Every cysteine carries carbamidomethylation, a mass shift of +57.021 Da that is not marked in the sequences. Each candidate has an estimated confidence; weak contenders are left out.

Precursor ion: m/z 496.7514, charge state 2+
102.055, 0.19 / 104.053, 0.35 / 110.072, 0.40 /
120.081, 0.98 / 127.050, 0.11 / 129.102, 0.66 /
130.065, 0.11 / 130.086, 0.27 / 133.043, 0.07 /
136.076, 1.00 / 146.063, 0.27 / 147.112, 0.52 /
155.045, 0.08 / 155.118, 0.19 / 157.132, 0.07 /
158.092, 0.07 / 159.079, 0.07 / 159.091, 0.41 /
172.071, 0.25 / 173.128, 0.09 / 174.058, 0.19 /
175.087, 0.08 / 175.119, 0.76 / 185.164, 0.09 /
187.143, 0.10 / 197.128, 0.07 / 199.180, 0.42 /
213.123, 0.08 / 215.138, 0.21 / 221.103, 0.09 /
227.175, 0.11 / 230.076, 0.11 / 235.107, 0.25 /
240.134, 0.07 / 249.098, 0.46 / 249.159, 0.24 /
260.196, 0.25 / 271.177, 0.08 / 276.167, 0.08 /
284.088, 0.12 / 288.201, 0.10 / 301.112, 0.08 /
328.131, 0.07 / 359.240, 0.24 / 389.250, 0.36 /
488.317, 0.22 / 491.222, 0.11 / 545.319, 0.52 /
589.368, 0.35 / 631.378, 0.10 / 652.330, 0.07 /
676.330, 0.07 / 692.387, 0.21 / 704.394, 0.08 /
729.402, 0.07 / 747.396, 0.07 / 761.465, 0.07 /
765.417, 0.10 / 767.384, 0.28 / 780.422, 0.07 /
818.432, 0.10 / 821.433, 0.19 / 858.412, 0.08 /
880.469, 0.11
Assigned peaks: 102.055 -> imm(E), 120.081 -> imm(F), 155.045 -> b2-NH3+, 158.092 -> y1-NH3+, 159.091 -> imm(W), 172.071 -> b2+, 175.119 -> y1+, 271.177 -> y2-NH3+, 284.088 -> b3-NH3+, 288.201 -> y2+, 301.112 -> b3+, 359.240 -> y3+, 545.319 -> y4+, 692.387 -> y5+, 821.433 -> y6+
Best match: GNEFWAIR (firm, 99%)
PTMs: none | Elemental formula: C46H65N13O12 | Calculated mass: 991.4876 Da | Explained intensity: 31% | Bonds covered: 6 of 7 | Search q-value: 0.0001 | Protein's organism: Homo sapiens | Observed mass: 991.488 Da

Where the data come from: The sample under study is from Homo sapiens. The enzyme used for digestion was trypsin. Instrument = Q Exactive Plus; fragmentation = HCD.